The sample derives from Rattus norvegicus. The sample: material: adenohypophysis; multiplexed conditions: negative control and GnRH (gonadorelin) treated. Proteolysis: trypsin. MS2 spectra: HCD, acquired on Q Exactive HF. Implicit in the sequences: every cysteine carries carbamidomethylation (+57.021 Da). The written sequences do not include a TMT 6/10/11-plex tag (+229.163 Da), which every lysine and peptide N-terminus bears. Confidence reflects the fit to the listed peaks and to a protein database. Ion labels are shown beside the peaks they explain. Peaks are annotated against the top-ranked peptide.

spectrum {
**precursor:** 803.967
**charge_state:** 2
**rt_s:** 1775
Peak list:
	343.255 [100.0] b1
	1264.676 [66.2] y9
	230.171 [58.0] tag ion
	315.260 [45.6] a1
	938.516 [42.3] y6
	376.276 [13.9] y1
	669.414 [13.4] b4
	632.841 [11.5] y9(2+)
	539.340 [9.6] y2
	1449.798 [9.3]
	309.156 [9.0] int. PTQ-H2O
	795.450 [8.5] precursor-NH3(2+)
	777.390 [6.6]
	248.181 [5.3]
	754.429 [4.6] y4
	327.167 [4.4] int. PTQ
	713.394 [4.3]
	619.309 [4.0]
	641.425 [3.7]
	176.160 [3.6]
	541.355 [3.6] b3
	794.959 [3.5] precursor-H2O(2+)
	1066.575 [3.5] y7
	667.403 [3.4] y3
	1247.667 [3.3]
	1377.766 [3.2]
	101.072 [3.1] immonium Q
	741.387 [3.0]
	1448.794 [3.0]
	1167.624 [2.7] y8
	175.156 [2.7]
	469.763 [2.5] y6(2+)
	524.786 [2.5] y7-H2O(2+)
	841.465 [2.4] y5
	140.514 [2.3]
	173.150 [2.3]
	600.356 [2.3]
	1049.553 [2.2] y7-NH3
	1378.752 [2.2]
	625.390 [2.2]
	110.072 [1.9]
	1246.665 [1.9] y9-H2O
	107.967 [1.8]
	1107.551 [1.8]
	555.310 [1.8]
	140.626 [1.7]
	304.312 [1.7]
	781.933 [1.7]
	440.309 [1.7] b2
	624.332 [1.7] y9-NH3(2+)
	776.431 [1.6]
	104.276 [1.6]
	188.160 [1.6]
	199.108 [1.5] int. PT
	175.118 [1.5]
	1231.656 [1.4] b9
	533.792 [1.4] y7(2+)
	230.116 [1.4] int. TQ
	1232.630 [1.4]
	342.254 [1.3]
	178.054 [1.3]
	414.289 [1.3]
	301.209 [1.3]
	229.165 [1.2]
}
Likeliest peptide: IPTQPSSQYK (99%)
Chemical formula: C67[13C]8H121N15[15N]2O21
Matched intensity: 83%
Bond coverage: 9 of 9
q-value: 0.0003
Observed mass: 1605.919 Da
Order not shown by the fragments: none